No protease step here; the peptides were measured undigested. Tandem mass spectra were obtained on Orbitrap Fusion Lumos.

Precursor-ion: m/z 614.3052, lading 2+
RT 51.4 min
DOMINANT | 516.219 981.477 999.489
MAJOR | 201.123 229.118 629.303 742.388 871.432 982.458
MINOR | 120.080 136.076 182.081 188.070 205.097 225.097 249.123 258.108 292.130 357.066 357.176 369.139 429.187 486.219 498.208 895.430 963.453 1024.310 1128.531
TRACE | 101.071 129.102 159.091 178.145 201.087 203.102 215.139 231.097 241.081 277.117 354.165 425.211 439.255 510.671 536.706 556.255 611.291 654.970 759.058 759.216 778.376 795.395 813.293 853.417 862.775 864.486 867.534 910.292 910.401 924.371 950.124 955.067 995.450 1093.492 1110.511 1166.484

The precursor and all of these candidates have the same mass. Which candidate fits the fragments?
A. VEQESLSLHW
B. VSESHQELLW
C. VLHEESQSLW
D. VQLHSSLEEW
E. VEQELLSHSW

Select E (VEQELLSHSW).

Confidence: very high, 99%
Ions assigned: 101.071: Imm-Q; 159.091: Imm-W; 201.123: a(2)+; 205.097: y(1)+; 225.097: SH internal; 229.118: b(2)+; 258.108: EQ internal; 292.130: y(2)+; 357.176: b(3)+; 425.211: LSHS internal; 429.187: y(3)+; 486.219: b(4)+; 498.208: y(4)-H2O+; 516.219: y(4)+; 556.255: y(9)-NH3++; 611.291: y(5)-H2O+; 629.303: y(5)+; 742.388: y(6)+; 853.417: y(7)-H2O+; 871.432: y(7)+; 981.477: y(8)-H2O+; 982.458: y(8)-NH3+; 999.489: y(8)+; 1110.511: y(9)-H2O+; 1128.531: y(9)+